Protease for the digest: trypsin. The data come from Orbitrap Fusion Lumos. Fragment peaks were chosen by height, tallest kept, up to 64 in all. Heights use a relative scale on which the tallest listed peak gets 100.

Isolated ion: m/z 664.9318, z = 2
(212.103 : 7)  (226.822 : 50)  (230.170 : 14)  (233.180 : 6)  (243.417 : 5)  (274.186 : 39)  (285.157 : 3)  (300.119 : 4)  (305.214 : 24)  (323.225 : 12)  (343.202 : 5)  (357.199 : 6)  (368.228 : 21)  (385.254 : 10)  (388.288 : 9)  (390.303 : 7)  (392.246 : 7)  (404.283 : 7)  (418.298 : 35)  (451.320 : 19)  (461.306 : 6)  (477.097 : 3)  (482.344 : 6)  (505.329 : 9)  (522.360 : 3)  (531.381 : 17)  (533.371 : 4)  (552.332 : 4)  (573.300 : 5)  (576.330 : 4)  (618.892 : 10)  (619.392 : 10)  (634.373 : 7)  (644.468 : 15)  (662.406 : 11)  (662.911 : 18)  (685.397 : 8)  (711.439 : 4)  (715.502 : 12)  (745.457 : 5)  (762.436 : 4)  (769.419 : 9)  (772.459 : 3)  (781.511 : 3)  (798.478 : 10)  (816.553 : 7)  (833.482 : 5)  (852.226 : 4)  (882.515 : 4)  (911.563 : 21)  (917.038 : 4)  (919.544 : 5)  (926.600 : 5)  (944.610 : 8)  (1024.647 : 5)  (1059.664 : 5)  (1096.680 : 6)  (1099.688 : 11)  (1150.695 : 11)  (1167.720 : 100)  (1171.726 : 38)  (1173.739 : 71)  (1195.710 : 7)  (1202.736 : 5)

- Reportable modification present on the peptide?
  Yes - a TMTpro tag on the N-terminus.

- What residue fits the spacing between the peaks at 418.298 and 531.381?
  Gap of 113.083 observed, consistent with residue mass 113.084 for leucine or isoleucine (L/I).

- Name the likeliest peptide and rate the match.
  - [+304.2071]-LLLATQPLR - 99%

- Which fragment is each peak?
  305.214 is whole tag, 343.202 is y6++, 368.228 is y3-NH3, 385.254 is y3, 390.303 is a1, 418.298 is b1, 531.381 is b2, 644.468 is b3, 685.397 is y6, 715.502 is b4, 798.478 is y7, 816.553 is b5, 911.563 is y8, 926.600 is b6-H2O, 944.610 is b6, 1024.647 is b7-NH3

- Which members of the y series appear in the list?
  y3, y6, y7 and y8.

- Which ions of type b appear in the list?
  b1, b2, b3, b4, b5 and b6.

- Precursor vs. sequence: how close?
  Error -1.6 ppm vs. calculated m/z 664.9329.

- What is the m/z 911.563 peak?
  Peak m/z 911.563 -> y8: the last 8 residues (LLATQPLR), charge 1+.